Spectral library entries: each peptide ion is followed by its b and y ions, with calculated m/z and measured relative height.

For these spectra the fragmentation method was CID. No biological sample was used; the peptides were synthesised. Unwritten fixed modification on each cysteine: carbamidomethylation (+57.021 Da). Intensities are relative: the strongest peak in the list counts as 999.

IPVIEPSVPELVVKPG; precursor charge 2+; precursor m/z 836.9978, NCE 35
301.187	54	y3
310.213	119	b3
400.255	41	y4
423.297	63	b4
469.289	1	y9++
499.324	39	y5
552.339	350	b5
561.332	38	y11++
612.408	29	y6
625.853	13	y12++
649.392	17	b6
682.395	11	y13++
731.929	8	y14++
736.424	19	b7
741.451	8	y7
780.456	273	y15++
799.482	53	b15++
838.503	1	y8
932.545	10	b9
937.572	20	y9
1024.604	27	y10
1061.588	125	b10
1121.656	999	y11
1174.672	158	b11
1250.699	277	y12
1273.740	208	b12
1363.783	168	y13
1372.809	363	b13
1462.852	50	y14
1500.904	60	b14
1559.904	3	y15

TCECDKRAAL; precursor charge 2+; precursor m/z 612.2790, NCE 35
203.139	11	y2
262.086	178	b2
274.176	3	y3
279.690	11	y5++
391.128	147	b3
417.219	53	y7++
430.277	219	y4
475.695	116	b7++
481.740	132	y8++
511.213	183	b8++
546.732	439	b9++
551.159	52	b4
558.372	999	y5
561.755	372	y9++
666.186	426	b5
673.399	153	y6
794.281	30	b6
833.430	372	y7
950.382	46	b7
962.472	477	y8
1021.419	10	b8
1092.456	6	b9
1122.503	4	y9

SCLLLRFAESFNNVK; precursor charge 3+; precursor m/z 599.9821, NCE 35
180.616	1	y3++
246.181	13	y2
248.070	106	b2
311.171	5	y5++
354.687	14	y6++
360.224	11	y3
361.154	102	b3
372.215	31	b6++
419.209	11	y7++
445.749	67	b7++
454.727	8	y8++
474.238	142	b4
474.267	142	y4
481.268	229	b8++
528.261	21	y9++
545.789	195	b9++
587.322	33	b5
589.305	135	b10++
606.312	77	y10++
621.336	107	y5
662.840	378	b11++
662.854	378	y11++
708.367	175	y6
719.396	517	y12++
719.861	517	b12++
743.423	35	b6
775.938	999	y13++
776.882	216	b13++
826.417	93	b14++
837.410	226	y7
855.953	6	y14++
890.492	28	b7
908.447	49	y8
961.529	34	b8
1055.516	22	y9
1090.571	14	b9
1177.603	3	b10
1324.672	1	b11
1324.701	1	y11

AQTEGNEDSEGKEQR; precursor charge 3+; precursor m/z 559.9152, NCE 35
175.119	7	y1
200.103	99	b2
301.151	20	b3
303.178	37	y2
309.172	12	y5++
373.693	7	y6++
417.209	59	y7++
430.193	37	b4
432.220	7	y3
474.723	29	y8++
539.244	62	y9++
560.315	6	y4
596.265	21	y10++
601.258	9	b6
617.337	8	y5
623.763	11	b12++
624.776	98	y11++
688.284	20	b13++
689.297	270	y12++
739.821	999	y13++
746.379	30	y6
803.851	17	y14++
833.411	6	y7
1061.402	3	b10
1077.481	4	y9
1118.423	5	b11

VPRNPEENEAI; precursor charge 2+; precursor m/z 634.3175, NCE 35
197.128	2	b2
203.139	25	y2
332.182	9	y3
347.188	1	b6++
353.230	29	b3
446.225	18	y4
467.272	60	b4
468.730	25	b8++
533.252	285	b9++
564.325	6	b5
568.770	999	b10++
575.267	54	y5
584.783	124	y10++
693.368	79	b6
704.310	1	y6
801.362	50	y7
822.410	113	b7
915.405	16	y8
936.453	50	b8
1065.496	100	b9
1071.506	10	y9
1136.533	47	b10
1168.559	5	y10

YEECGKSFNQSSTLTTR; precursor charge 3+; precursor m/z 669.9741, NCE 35
276.167	20	y2
293.113	170	b2
296.177	5	y5++
339.693	1	y6++
377.214	92	y3
383.209	3	y7++
384.155	2	b6++
422.156	64	b3
427.671	4	b7++
447.238	22	y8++
490.298	93	y4
501.205	5	b8++
504.259	27	y9++
558.227	36	b9++
577.794	19	y10++
582.186	60	b4
591.346	156	y5
621.310	23	y11++
622.256	147	b10++
639.208	44	b5
665.772	1	b11++
678.378	249	y6
685.357	33	y12++
709.288	47	b12++
713.868	206	y13++
765.410	294	y7
767.303	62	b6
793.883	337	y14++
854.335	19	b7
858.404	999	y15++
866.878	9	b15++
893.469	56	y8
917.402	7	b16++
922.926	77	y16++
1001.403	45	b8
1007.512	18	y9
1115.446	26	b9
1154.580	1	y10
1241.612	5	y11
1243.505	7	b10
1330.537	4	b11
1369.707	1	y12
1417.569	1	b12

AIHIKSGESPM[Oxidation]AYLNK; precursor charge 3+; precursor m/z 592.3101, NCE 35
185.128	33	b2
218.139	6	b4++
261.156	56	y2
269.155	8	y4++
282.187	14	b5++
322.187	271	b3
325.703	18	b6++
354.214	16	b7++
374.240	78	y3
378.191	37	y6++
418.735	72	b8++
426.718	999	y7++
435.271	112	b4
462.251	187	b9++
470.234	219	y8++
510.777	95	b10++
534.755	70	y9++
537.303	183	y4
563.266	133	y10++
563.366	133	b5
584.295	269	b11++
608.340	175	y5
619.814	86	b12++
650.398	57	b6
670.829	218	y12++
701.345	160	b13++
707.420	71	b7
727.371	698	y13++
755.376	159	y6
757.887	222	b14++
795.901	727	y14++
814.909	200	b15++
836.462	106	b8
852.428	269	y7
852.443	269	y15++
923.495	317	b9
939.460	64	y8
1020.547	16	b10
1068.503	10	y9
1125.525	6	y10
1167.583	4	b11
1212.557	16	y11
1238.620	2	b12
1340.651	11	y12

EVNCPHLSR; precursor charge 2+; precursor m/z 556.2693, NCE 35
175.119	97	y1
229.118	62	b2
256.651	42	y4++
262.151	216	y2
305.177	12	y5++
343.161	50	b3
369.155	57	b6++
375.235	190	y3
385.192	170	y6++
442.214	817	y7++
469.213	64	b8++
491.748	361	y8++
503.192	999	b4
512.294	555	y4
600.245	59	b5
609.347	788	y5
737.304	105	b6
769.377	218	y6
850.388	179	b7
883.420	317	y7
937.420	141	b8
982.489	240	y8

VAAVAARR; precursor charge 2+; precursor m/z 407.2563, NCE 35
171.113	605	b2
175.119	999	y1
237.151	51	y4++
242.150	750	b3
286.685	243	y5++
320.200	88	b7++
322.204	783	y6++
331.220	112	y2
341.218	402	b4
357.722	913	y7++
402.257	288	y3
412.255	34	b5
473.294	639	y4
483.293	604	b6
572.363	360	y5
639.394	738	b7
643.400	187	y6
714.437	33	y7